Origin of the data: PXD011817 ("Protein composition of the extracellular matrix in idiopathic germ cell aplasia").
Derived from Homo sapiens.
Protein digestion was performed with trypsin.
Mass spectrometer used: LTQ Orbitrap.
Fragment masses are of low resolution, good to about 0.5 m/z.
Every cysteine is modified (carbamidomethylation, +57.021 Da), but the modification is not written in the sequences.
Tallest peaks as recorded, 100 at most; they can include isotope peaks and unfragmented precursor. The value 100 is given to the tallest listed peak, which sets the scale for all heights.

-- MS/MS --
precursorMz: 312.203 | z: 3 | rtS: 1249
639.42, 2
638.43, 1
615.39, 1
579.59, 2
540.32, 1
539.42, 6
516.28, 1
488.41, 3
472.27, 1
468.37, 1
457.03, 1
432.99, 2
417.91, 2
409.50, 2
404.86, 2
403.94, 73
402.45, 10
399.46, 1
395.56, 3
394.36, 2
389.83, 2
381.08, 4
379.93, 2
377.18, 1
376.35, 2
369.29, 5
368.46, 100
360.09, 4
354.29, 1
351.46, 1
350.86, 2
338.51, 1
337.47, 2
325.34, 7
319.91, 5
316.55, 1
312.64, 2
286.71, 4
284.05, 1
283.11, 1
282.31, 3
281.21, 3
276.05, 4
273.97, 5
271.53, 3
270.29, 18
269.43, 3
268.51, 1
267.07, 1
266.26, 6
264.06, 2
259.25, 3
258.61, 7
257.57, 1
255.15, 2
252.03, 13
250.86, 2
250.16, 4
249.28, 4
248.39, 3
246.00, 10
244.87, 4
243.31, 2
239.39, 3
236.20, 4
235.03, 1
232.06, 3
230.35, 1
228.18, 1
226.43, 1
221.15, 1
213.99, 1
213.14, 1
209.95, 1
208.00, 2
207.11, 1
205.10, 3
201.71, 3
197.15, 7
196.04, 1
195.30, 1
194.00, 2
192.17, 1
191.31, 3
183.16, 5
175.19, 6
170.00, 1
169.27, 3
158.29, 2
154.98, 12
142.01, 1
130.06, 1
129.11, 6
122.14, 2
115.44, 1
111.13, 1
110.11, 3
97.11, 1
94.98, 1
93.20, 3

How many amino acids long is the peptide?
The peptide has 8 residues.

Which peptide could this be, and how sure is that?
1. KAPVHVKR (confidence 0.98)

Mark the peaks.
* 110.11 = Imm-H
* 175.19 = y1
* 246.00 = y6(3+)
* 270.29 = y4(2+)
* 368.46 = y6(2+)
* 402.45 = y3
* 403.94 = y7(2+)
* 539.42 = y4
* 540.32 = y4+i

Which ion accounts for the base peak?
That's y6(2+) at m/z 368.46, in other words the last 6 residues (PVHVKR), charge 2+.

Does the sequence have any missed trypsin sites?
missed=2; after K1 and K7.

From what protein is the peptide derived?
Bifunctional glutamate/proline--tRNA ligase (EPRS1, P07814), residues 142 to 149.